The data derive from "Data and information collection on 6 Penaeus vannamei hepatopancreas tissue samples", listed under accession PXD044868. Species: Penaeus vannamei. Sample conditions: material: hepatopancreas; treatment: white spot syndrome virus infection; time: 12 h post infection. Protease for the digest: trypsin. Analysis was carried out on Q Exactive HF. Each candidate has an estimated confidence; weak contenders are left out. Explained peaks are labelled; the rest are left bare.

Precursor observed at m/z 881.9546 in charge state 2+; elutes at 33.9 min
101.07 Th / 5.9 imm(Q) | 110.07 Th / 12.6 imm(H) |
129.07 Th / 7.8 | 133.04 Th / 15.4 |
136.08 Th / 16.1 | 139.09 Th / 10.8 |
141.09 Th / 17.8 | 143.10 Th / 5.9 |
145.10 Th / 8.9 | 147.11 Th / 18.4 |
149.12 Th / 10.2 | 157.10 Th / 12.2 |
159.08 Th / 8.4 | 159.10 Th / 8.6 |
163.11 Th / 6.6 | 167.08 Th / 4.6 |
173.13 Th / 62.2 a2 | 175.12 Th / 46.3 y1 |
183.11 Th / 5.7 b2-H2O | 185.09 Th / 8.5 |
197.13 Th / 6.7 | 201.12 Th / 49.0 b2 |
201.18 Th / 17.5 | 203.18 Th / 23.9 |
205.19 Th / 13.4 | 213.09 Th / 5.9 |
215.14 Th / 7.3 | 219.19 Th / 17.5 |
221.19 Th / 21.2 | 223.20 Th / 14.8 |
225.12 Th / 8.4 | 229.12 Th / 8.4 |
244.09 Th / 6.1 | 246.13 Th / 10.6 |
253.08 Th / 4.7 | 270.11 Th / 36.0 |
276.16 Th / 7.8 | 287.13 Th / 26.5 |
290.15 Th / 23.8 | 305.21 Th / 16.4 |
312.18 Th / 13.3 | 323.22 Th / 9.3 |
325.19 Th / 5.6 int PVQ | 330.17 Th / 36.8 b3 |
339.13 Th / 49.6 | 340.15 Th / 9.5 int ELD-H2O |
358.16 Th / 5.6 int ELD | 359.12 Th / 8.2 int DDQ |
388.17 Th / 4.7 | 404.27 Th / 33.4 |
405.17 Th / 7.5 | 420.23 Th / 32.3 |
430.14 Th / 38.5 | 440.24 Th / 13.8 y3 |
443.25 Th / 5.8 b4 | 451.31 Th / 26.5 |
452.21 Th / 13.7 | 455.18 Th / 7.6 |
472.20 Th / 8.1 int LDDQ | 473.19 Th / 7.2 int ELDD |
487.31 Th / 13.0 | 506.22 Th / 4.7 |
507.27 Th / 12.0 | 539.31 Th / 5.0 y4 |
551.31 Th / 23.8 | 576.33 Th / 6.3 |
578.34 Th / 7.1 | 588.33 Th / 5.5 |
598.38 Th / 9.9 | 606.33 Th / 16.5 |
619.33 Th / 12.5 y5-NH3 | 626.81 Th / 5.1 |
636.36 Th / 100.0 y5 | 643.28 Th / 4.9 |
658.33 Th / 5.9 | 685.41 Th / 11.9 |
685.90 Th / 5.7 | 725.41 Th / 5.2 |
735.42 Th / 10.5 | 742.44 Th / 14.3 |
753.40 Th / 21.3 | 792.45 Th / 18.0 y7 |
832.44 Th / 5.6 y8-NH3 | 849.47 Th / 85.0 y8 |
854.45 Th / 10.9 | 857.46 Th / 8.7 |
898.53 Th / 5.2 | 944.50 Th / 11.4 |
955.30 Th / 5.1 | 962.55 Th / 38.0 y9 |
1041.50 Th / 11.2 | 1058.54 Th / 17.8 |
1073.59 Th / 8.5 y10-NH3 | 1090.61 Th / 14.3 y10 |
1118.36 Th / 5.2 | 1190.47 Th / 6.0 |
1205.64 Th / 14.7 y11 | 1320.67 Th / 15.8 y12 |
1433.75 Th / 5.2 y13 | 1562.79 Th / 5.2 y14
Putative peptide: TVELDDQLGGVPVQHR (0.99)
Modifications: none; Chemical formula: C75H123N23O26; Matched intensity: 39%; Cleavages seen: 12 of 15; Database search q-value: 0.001; Protein: Gelsolin (C7M84_011321, A0A3R7MUZ7); Residues: 67-82; Measured neutral mass: 1761.895 Da; Residues the ladder does not order: T1-V2, G10-V11, Q14-H15